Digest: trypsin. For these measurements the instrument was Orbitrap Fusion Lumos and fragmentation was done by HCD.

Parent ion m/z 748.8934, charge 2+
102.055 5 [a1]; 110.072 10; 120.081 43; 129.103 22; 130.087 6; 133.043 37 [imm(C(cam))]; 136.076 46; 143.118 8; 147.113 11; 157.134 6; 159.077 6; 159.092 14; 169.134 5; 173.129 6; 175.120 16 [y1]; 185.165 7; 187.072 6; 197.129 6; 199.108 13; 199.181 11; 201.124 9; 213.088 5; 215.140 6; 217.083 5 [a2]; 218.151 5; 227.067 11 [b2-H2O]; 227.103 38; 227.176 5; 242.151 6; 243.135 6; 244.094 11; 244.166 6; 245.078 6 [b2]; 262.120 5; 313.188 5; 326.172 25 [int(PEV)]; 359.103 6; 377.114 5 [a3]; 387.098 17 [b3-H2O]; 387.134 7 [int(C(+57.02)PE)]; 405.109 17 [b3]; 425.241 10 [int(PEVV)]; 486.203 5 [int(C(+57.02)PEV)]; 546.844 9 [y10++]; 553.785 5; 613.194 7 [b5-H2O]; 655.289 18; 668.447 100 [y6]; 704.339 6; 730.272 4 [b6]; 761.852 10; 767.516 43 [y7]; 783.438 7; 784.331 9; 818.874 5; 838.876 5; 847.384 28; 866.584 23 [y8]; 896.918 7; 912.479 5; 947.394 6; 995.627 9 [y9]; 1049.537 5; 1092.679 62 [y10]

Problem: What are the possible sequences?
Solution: EDC(+57.02)PEVVPGLILR
Posterior probability: 99%

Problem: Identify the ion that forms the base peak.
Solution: It is y6 at m/z 668.447: the last 6 residues (PGLILR), charge 1+.

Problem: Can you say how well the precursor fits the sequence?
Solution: From the calculated m/z, 748.8925, an error of +1.2 ppm follows.